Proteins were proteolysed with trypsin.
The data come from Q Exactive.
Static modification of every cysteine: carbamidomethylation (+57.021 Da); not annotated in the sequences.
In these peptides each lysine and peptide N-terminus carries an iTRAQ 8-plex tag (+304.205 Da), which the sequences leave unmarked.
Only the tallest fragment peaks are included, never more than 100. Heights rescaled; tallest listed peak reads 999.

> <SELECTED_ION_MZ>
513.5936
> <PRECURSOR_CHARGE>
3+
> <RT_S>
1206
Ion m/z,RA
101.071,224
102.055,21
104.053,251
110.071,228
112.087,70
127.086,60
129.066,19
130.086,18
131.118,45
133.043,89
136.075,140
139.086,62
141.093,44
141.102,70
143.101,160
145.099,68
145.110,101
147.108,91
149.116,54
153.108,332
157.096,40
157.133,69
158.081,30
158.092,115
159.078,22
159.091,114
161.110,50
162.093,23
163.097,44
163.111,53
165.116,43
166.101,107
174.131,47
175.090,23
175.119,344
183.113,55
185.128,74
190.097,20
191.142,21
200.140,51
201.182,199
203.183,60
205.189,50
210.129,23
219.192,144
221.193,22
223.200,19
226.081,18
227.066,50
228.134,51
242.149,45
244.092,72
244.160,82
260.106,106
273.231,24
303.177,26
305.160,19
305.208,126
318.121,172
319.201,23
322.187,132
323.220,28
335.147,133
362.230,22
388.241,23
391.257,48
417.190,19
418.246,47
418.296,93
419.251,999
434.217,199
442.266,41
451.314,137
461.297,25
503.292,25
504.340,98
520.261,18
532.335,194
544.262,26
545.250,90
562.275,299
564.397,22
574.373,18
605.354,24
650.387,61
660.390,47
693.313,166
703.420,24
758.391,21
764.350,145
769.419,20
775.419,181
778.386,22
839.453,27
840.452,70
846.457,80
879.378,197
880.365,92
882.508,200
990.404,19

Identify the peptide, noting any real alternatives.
{"NLQDAMQVCR": "99%"}

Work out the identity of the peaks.
- imm Q, 101.071
- imm M, 104.053
- imm R-NH3, 112.087
- imm C(cam), 133.043
- y1-NH3, 158.092
- y1, 175.119
- internal QV-CO, 200.140
- internal QV, 228.134
- internal LQ, 242.149
- internal QD, 244.092
- internal MQ, 260.106
- y2-NH3, 318.121
- y2, 335.147
- a1, 391.257
- y3-NH3, 417.190
- b1, 419.251
- y3, 434.217
- a2, 504.340
- b2, 532.335
- y4-H2O, 544.262
- y4-NH3, 545.250
- y4, 562.275
- b3, 660.390
- y5, 693.313
- b4-NH3, 758.391
- y6, 764.350
- b4, 775.419
- b5, 846.457
- y7, 879.378
- y8-NH3, 990.404

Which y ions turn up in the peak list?
y1, y2, y3, y4, y5, y6 and y7.

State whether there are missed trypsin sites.
No missed cleavages.

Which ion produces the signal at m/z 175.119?
m/z 175.119 = y1; the last residue (R), charge 1+.

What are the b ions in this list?
b1, b2, b3, b4 and b5.